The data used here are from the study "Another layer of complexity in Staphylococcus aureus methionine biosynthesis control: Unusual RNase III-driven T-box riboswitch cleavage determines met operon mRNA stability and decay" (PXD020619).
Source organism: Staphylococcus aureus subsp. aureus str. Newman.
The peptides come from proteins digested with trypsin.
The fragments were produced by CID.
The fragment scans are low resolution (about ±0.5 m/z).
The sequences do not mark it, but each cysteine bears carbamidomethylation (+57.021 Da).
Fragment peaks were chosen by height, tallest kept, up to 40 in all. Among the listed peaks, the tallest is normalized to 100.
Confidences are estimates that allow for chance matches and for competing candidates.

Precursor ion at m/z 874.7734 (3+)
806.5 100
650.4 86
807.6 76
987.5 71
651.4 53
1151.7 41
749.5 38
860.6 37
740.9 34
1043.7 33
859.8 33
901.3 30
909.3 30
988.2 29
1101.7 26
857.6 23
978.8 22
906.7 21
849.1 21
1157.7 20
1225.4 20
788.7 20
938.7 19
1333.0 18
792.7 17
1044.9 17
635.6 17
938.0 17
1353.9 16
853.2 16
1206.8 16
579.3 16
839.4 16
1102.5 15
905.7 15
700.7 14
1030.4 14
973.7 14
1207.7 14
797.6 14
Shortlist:
#1 TELKNDQDVLIFGEDVGVN[Deamidated]GGVFR 85%
#2 other 15%
Bonds covered: 9 of 23; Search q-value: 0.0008; Precursor neutral mass: 2621.298 Da
Fragment ions: {"579.3": "b10++", "635.6": "b11++", "650.4": "y6+", "749.5": "y7+", "806.5": "y8+", "859.8": "b15++", "905.7": "y9+", "909.3": "b16++", "1043.7": "b9+", "1101.7": "b21++", "1206.8": "y12+", "1207.7": "y12+ 13C"}